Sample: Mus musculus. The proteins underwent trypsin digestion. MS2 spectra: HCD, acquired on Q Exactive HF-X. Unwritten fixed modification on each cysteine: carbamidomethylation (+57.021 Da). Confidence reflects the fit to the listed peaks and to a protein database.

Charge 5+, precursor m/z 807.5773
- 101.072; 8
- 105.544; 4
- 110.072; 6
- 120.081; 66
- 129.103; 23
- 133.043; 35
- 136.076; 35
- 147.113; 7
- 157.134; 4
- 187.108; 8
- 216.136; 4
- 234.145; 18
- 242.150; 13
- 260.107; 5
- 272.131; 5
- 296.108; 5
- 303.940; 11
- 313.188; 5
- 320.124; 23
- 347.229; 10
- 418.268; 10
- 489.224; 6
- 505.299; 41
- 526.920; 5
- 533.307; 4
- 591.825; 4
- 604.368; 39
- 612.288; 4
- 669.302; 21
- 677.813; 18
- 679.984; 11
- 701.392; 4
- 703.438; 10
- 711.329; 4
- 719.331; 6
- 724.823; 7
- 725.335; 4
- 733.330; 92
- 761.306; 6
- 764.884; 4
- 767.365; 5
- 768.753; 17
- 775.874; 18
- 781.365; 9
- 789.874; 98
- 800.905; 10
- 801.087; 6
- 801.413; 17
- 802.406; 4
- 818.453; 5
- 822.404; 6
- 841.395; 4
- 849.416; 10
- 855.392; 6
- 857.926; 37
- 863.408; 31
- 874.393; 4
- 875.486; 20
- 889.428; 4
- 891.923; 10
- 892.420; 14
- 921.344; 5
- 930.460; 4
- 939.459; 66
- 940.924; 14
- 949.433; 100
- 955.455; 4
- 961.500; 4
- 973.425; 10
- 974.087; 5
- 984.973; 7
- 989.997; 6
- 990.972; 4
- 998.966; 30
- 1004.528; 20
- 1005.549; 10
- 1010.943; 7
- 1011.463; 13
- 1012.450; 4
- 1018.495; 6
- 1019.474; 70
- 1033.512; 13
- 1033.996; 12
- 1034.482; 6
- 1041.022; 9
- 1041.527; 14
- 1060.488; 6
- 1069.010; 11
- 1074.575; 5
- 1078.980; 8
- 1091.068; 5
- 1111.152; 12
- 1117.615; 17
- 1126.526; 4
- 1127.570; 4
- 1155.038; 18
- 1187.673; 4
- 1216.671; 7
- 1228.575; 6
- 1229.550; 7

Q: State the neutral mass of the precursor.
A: First m/z − 1.00728, then × 5: 4032.850 Da.

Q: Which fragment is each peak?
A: Imm-Q 101.072, Imm-H 110.072, Imm-F 120.081, y1-H2O 129.103, Imm-C(cam) 133.043, Imm-Y 136.076, y1 147.113, int(VS) 187.108, y2-H2O 216.136, y2 234.145, int(QL) 242.150, int(VC) 260.107, int(FGD) 320.124, y3 347.229, y4 418.268, b12^3 489.224, y5 505.299, b13^3 526.920, b5 533.307, y6 604.368, b10^2 612.288, b11^2 669.302, y18^3 679.984, y7 703.438, b12-NH3^2 724.823, b12^2 733.330, b13-NH3^2 781.365, b13^2 789.874, y15^2 800.905, y15^2 iso1 801.413, y8 818.453, y16-NH3^2 849.416, y16^2 857.926, b14^2 863.408, y9 875.486, b15^2 891.923, b15^2 iso1 892.420, y17-H2O^2 930.460, y17^2 939.459, b16-NH3^2 940.924, b16^2 949.433, b17^2 998.966, y10 1004.528, y18^2 1019.474, b9 1060.488, y19^2 1069.010, b18^2 1078.980, b28^3 1111.152, y11 1117.615, y20^2 1126.526, y21^2 1155.038, y12 1216.671, y22^2 1228.575

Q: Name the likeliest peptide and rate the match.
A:
1. KGLAYCETHYNQLFGDVCYNCSHVIEGDVVSALSK: 99%